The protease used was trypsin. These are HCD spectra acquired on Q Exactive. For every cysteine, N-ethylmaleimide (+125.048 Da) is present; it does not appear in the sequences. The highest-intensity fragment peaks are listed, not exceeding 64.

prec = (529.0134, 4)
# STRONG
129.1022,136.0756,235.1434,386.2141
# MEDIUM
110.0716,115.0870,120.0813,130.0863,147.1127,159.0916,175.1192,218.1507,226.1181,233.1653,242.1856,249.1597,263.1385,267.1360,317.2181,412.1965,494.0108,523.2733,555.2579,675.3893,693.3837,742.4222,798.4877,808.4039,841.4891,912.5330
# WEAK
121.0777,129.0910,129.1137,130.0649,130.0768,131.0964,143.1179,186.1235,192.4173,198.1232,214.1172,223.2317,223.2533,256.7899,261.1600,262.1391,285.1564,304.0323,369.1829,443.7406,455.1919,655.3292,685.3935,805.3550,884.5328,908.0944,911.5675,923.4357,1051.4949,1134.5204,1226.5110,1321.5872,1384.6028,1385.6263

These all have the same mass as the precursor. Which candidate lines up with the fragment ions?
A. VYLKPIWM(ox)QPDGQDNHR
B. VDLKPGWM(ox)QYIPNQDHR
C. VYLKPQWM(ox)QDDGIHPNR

C - VYLKPQWM(ox)QDDGIHPNR. The counts of b and y ions that match are 3 for A, 2 for B and 11 for C.

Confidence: 0.95
Other contenders: VYLKPQW(ox)MQDDGIHPNR [0.05]
Ions assigned, taking the likeliest candidate:
ion	m/z
y1	175.12
y3	386.21
y4	523.27
y4 2+	262.14
y6	693.38
y7	808.40
y8	923.44
y9	1051.49
y11	1384.60
y13 2+	805.36
b2	263.14
y3-NH3	369.18
y10-CH4SO	1134.52
a2	235.14
int. PQ-CO	198.12
int. PQ	226.12
int. LK	242.19
int. PQW	412.20
H immonium	110.07
R immonium	129.11
Y immonium	136.08
W immonium	159.09